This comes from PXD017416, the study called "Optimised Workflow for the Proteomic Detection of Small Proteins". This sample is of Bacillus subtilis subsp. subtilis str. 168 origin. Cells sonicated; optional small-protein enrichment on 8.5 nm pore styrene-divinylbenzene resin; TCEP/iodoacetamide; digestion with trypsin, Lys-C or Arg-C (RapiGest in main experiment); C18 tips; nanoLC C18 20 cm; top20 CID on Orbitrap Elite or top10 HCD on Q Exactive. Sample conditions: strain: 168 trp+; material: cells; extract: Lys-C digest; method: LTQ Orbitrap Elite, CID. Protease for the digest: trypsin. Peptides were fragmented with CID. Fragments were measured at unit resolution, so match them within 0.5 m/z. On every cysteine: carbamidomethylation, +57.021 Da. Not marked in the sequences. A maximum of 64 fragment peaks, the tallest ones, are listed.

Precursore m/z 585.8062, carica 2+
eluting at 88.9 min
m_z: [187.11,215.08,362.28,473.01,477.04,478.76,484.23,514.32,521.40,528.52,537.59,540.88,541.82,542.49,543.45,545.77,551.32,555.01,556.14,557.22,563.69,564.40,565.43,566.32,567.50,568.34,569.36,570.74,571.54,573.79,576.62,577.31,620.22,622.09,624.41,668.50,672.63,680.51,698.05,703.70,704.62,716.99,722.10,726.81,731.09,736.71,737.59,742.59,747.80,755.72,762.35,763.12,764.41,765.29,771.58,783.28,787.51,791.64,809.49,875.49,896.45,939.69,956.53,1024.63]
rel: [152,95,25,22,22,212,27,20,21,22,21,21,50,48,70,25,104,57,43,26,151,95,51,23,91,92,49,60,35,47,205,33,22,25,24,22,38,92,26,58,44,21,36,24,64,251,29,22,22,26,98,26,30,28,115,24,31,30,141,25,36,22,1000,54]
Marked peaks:
ion	m/z
y4	551.32
y5 +E	680.51
y6 +E	809.49
y7 +F	956.53
y7²⁺	478.76
b2 +TI	215.08
b3 +F	362.28
b5 +EE	620.22
b6 +Y	783.28
b7 +L	896.45
b8 +Q	1024.63
a2	187.11
prec-H2O²⁺	576.62
Match: TIFEEYLQK
Match probability: 99%
Chemical formula: C55H83N11O17
Precursor error: +0.9 ppm
Cleavages seen: 7 of 8
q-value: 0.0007
Neutral mass: 1169.598 Da
Residues whose order the peaks leave open: T1-I2